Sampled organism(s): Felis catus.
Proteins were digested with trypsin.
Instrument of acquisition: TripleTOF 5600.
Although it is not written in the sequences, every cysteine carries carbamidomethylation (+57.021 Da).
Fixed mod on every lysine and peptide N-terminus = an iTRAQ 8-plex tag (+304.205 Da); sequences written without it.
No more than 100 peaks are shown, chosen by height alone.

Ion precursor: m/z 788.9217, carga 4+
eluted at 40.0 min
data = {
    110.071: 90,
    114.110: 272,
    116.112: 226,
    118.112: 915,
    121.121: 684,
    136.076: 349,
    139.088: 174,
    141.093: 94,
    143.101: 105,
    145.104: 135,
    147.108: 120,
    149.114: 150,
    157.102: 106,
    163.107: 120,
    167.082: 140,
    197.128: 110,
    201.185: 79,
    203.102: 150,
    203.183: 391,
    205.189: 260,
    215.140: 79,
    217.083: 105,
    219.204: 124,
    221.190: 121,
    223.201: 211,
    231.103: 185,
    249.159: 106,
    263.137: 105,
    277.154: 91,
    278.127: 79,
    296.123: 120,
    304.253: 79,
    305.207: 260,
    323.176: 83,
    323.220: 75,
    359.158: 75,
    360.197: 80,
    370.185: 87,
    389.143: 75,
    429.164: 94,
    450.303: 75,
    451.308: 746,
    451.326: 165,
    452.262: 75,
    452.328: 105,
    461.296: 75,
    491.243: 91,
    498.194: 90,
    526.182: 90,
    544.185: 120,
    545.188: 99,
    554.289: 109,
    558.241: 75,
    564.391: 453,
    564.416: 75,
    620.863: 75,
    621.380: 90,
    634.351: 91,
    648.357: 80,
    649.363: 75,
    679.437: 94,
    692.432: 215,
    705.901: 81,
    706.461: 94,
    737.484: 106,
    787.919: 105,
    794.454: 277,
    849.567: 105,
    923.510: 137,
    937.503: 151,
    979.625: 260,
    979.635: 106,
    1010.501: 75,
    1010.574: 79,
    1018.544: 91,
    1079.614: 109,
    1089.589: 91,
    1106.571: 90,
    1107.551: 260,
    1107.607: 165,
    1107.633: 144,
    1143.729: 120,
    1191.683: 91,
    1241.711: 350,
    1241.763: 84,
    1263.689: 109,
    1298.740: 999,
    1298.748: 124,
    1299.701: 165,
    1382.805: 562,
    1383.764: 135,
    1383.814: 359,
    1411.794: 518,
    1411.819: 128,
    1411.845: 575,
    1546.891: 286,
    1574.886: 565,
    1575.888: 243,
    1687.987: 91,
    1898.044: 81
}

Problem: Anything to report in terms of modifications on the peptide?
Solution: The answer is no.

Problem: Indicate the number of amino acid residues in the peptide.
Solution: Number of residues: 19.

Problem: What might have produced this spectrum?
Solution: KLEFDGLYITEQPSEDDIK (probable)

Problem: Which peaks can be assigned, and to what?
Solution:
451.326: y1
564.391: y2
679.437: y3
794.454: y4
923.510: y5
554.289: y7^2
979.635: b3
1241.711: b5
621.380: b5^2
1298.748: b6
1411.845: b7
1574.886: b8
1687.987: b9
1089.589: y7-H2O
429.164: int. PSED
544.185: int. PSEDD
136.076: imm(Y)
114.110: reporter
116.112: reporter
118.112: reporter
121.121: reporter
452.328: y1 M+1
1575.888: b8 M+1

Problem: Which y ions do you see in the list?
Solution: y1, y2, y3, y4, y5 and y7.

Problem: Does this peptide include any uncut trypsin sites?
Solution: 1, after K1.